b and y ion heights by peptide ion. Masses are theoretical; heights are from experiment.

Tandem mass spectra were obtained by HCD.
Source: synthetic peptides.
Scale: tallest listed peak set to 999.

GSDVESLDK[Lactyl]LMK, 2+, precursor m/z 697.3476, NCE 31
145.06 190 b2
147.11 416 y1
260.09 942 b3
278.15 162 y2
359.16 172 b4
391.24 130 y3
410.24 15 y6++
488.20 31 b5
502.23 11 b9++
518.27 23 y8++
567.81 64 y9++
575.23 75 b6
591.35 364 y4
624.29 105 b11++
706.38 276 y5
819.46 162 y6
906.50 999 y7
1035.54 985 y8
1134.61 142 y9
1249.63 31 y10

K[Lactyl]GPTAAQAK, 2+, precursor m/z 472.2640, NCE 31
147.11 222 y1
218.15 179 y2
258.14 485 b2
264.14 15 b5++
299.66 9 b6++
343.70 634 y7++
346.21 58 y3
355.20 73 b3
399.21 25 b8++
417.25 161 y4
488.28 200 y5
527.28 35 b5
589.33 199 y6
598.32 60 b6
686.38 999 y7
726.38 111 b7
743.40 612 y8
797.42 10 b8

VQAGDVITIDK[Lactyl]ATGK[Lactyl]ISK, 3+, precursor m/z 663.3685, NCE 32
147.11 303 y1
228.13 689 b2
234.14 537 y2
299.17 162 b3
347.23 313 y3
353.21 122 y6++
356.19 48 b4
471.22 292 b5
488.79 99 y8++
546.30 75 y9++
547.34 86 y4
570.29 460 b6
602.84 36 y10++
604.37 582 y5
606.83 26 b11++
653.37 54 y11++
683.37 249 b7
705.41 917 y6
759.44 53 y13++
776.45 999 y7
784.42 194 b8
845.47 24 y15++
897.50 76 b9
921.50 114 b17++
976.57 317 y8
1012.53 133 b10
1091.59 716 y9
1204.68 137 y10
1212.65 12 b11
1283.68 17 b12
1305.73 136 y11
1384.73 19 b13
1418.81 15 y12
1441.75 1 b14
1641.87 2 b15

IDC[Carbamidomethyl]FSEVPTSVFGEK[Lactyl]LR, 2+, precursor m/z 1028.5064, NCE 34
175.12 116 y1
229.12 45 b2
288.20 19 y2
389.15 35 b3
488.32 45 y3
504.28 10 y8++
674.38 39 y5
821.45 62 y6
920.52 37 y7
1007.55 37 y8
1108.60 35 y9
1205.65 999 y10
1304.72 118 y11
1433.76 54 y12
1520.80 81 y13
1667.86 26 y14

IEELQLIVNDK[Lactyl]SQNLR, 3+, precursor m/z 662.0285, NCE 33
175.12 271 y1
243.13 320 b2
288.20 131 y2
372.18 339 b3
402.25 197 y3
409.23 40 y6++
466.74 29 y7++
485.26 174 b4
523.76 44 y8++
530.30 234 y4
573.30 28 y9++
613.32 440 b5
617.34 999 y5
726.40 458 b6
817.45 472 y6
839.49 95 b7
932.48 469 y7
938.56 20 b8
1046.52 858 y8
1145.59 544 y9
1167.63 13 b10
1258.68 106 y10
1371.76 40 y11
1499.82 8 y12

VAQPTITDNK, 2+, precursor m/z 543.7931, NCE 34
147.11 34 y1
171.11 256 b2
261.16 237 y2
295.66 1 y5++
299.17 128 b3
346.18 5 y6++
376.18 97 y3
394.71 97 y7++
396.22 13 b4
477.23 358 y4
497.27 2 b5
590.31 121 y5
691.36 133 y6
788.41 999 y7
916.47 16 y8
987.51 57 y9

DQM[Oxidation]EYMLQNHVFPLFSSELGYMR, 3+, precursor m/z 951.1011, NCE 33
175.12 238 y1
244.09 345 b2
391.13 159 b3
520.17 80 b4
526.24 82 y4
639.33 134 y5
650.32 35 y11++
683.23 40 b5
723.86 26 y12++
768.37 50 y6
855.40 114 y7
881.90 27 b14++
942.43 344 y8
1019.51 67 y17++
1085.03 74 y18++
1089.50 353 y9
1166.57 49 y19++
1202.59 145 y10
1231.09 43 y20++
1299.64 999 y11
1446.71 622 y12
1545.78 173 y13
1682.84 47 y14
1796.88 32 y15

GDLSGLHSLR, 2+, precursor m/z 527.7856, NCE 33
173.06 81 b2
175.12 310 y1
286.14 98 b3
288.20 86 y2
313.19 54 y5++
341.70 125 y6++
373.17 58 b4
375.24 273 y3
384.19 26 b8++
385.22 408 y7++
430.19 53 b5
441.76 259 y8++
499.27 63 y9++
512.29 531 y4
625.38 130 y5
680.34 25 b7
682.40 679 y6
767.37 19 b8
769.43 999 y7
882.52 112 y8

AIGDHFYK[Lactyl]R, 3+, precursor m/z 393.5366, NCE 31
175.12 154 y1
185.13 137 b2
242.15 2 b3
247.62 1 b5++
269.65 3 y3++
321.16 1 b6++
343.19 4 y4++
375.24 92 y2
411.72 553 y5++
469.23 87 y6++
494.24 6 b5
497.74 999 y7++
538.30 372 y3
554.28 224 y8++
685.37 498 y4
822.43 46 y5
937.45 6 y6
994.47 11 y7

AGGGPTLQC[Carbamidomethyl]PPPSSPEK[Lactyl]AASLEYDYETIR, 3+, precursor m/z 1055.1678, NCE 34
175.12 656 y1
288.20 122 y2
389.25 299 y3
441.21 100 b6
518.29 122 y4
554.29 169 b7
681.36 743 y5
682.35 503 b8
796.38 287 y6
959.45 713 y7
1088.49 999 y8
1113.03 318 y19++
1161.56 180 y20++
1201.57 501 y9
1288.61 857 y10
1359.64 613 y11
1430.68 503 y12
1461.20 179 y25++
1489.71 107 y26++
1630.80 75 y13